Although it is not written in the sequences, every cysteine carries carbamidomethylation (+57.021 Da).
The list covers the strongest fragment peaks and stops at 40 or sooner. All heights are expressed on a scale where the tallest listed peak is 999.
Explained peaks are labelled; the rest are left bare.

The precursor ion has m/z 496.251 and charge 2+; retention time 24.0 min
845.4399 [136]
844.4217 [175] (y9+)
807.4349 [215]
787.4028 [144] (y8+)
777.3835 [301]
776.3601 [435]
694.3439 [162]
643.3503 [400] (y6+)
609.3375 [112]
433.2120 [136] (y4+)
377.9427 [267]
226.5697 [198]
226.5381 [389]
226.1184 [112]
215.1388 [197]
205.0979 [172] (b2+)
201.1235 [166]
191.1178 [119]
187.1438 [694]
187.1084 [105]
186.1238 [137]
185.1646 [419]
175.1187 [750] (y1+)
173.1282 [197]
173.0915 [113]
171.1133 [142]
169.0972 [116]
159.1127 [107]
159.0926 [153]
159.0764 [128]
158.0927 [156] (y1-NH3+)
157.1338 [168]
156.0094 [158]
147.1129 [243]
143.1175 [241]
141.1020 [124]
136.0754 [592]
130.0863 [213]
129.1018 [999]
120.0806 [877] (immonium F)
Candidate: FGGSPIGNSR
Probability correct: 50%
Alternatives: FGGSPLGNSR (50%)
Neutral mass: 990.487 Da

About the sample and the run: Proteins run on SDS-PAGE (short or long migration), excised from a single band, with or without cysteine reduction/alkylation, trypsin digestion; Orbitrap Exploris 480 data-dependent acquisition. The sample: material: tomb wall material. Proteins were cut into peptides with trypsin. Measured on Orbitrap Exploris 480.